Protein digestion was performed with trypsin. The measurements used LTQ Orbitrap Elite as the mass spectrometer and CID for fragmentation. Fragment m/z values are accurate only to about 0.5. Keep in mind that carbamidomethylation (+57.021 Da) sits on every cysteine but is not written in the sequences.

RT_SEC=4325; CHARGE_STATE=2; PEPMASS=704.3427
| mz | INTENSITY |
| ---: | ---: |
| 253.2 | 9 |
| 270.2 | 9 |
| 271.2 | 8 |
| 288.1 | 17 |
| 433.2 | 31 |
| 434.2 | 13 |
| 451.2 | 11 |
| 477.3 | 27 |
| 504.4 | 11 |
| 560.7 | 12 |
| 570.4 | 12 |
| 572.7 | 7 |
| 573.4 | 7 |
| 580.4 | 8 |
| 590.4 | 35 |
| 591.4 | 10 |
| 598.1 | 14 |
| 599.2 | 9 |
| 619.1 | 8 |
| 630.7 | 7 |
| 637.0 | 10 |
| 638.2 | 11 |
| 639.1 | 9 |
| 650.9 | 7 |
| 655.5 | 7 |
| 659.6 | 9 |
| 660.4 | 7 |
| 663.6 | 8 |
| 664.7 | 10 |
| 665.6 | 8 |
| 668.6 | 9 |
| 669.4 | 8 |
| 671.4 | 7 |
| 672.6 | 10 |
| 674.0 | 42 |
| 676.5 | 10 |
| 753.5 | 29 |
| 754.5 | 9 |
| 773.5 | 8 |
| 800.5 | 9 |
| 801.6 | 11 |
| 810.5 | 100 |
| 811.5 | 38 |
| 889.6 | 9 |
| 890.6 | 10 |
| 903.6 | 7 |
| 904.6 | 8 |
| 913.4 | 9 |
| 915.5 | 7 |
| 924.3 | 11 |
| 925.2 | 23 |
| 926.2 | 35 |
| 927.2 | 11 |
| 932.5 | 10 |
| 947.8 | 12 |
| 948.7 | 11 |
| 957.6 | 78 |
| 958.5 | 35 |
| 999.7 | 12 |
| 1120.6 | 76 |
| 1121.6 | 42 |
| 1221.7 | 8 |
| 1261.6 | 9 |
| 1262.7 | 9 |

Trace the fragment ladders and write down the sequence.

The 2+ precursor ion, m/z 704.3427, has neutral mass 1406.671 Da.

Here is the y series, read from the C-terminus and starting from water plus a proton (19.018):
y? 477.3: +458.3 = an unassigned stretch
y? 590.4: +113.1 = L/I
y? 753.5: +163.1 = Y
y? 810.5: +57.0 = G
y? 957.6: +147.1 = F
y? 1120.6: +163.0 = Y
y? 1221.7: +101.1 = T
MH+ minus the last y ion: 186.0 = W

b series, read from the N-terminus, starting from a proton (1.007):
b2 288.1: +287.1 = maybe M + R, or T + W; order not shown
b3 451.2: +163.1 = Y
b5 655.5: +204.3 = maybe F + G, or G + M(+15.99); order not shown
b? 1261.6: +606.1 = an unassigned stretch
Delta (MH+ - H2O - last b): 128.1 = K/Q

Joining the ladders at b 1261.6 and y 477.3: 330.2 = an unassigned stretch

From these steps alone: WTYFGYL{330.2}(K/Q). L is written for L/I.

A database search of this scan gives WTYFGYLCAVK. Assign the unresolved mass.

C[Carbamidomethyl]AV accounts for the 330.2 gap (calc. 330.136).
Calculated mass 1406.669 Da; observed 1406.671 Da.

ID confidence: 0.99
Identified fragments:
  477.3 y4
  590.4 y5
  753.5 y6
  810.5 y7
  957.6 y8
  1120.6 y9
  1221.7 y10
  288.1 b2
  451.2 b3
  655.5 b5
  1261.6 b10
  573.4 y5-NH3
  270.2 b2-H2O
  433.2 b3-H2O
  580.4 b4-H2O
  800.5 b6-H2O
  913.4 b7-H2O
  570.4 a4
  903.6 a7
  591.4 y5+i
  754.5 y6+i
  811.5 y7+i
  958.5 y8+i
  1121.6 y9+i
  1262.7 b10+i